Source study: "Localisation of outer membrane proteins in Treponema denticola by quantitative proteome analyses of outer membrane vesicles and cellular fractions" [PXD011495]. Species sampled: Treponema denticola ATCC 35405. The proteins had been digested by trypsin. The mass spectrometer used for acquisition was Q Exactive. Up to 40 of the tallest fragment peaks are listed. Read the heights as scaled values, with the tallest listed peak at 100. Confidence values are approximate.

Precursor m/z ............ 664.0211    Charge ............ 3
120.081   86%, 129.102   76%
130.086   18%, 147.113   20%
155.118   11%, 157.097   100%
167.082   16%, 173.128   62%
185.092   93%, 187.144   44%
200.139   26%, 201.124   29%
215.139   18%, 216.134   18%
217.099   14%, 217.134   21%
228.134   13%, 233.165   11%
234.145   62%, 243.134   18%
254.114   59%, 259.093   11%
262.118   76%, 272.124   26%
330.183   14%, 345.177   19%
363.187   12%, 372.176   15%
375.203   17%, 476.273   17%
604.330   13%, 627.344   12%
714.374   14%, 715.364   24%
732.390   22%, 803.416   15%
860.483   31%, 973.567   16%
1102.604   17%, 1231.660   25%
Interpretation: SPSIFNIEEIKQQLESK
Confidence: 99%
Elemental formula: C88H144N22O30 | Precursor mass error: -0.2 ppm | Explained intensity: 88% | Cleavages seen: 12 of 16 | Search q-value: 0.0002 | Protein: Lipoprotein (TDE_2164, Q73KQ3) | Location: 64-80 | Stretches of unproven order: S1-P2, I4-I7
Peaks accounted for: 120.081 -> imm(F), 129.102 -> y_1-H2O+, 130.086 -> y_1-NH3+, 147.113 -> y_1+, 157.097 -> a_2+, 167.082 -> b_2-H2O+, 173.128 -> SI-CO internal, 185.092 -> b_2+, 200.139 -> NI-CO internal, 201.124 -> SI internal, 215.139 -> IE-CO internal, 216.134 -> y_2-H2O+, 228.134 -> NI internal, 234.145 -> y_2+, 243.134 -> IE internal, 254.114 -> b_3-H2O+, 259.093 -> EE internal, 262.118 -> FN internal, 272.124 -> b_3+, 345.177 -> y_3-H2O+, 363.187 -> y_3+, 372.176 -> IEE internal, 375.203 -> IFN internal, 476.273 -> y_4+, 604.330 -> y_5+, 714.374 -> y_6-H2O+, 715.364 -> y_6-NH3+, 732.390 -> y_6+, 860.483 -> y_7+, 973.567 -> y_8+, 1102.604 -> y_9+, 1231.660 -> y_10+